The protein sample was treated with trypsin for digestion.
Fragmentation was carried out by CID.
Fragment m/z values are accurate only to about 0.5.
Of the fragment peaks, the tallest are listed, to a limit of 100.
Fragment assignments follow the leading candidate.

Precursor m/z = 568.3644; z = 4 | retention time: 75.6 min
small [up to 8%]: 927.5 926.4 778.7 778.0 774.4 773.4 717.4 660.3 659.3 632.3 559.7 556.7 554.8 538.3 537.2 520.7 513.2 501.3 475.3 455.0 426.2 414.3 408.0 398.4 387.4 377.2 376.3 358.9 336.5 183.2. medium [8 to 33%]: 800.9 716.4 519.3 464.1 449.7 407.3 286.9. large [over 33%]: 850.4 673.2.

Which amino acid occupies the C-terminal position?
Lysine (K)

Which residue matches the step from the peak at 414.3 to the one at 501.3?
The match is serine (S): gap 87.0, residue mass 87.0.

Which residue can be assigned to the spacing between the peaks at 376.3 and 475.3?
It works out to 99.0, which fits valine (V) (residue mass 99.1).

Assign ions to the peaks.
376.3 y1 +K[TMT6plex]
475.3 y2 +V
286.9 y3(2+) +P
673.2 y10(2+)
778.0 y12(2+) +PI
519.3 y12(3+)
414.3 b2 +[TMT6plex]-AL
501.3 b3 +S
659.3 b5 +SA
716.4 b6 +G
407.3 b7(2+) +P
926.4 b8 +I
800.9 b14(2+)
850.4 b15(2+) +V
377.2 y1 13C
660.3 b5 13C
717.4 b6 13C
927.5 b8 13C

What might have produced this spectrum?
[TMT6plex]-ALSSAGPIPIRPPIVPVK[TMT6plex]
Reliability: 99%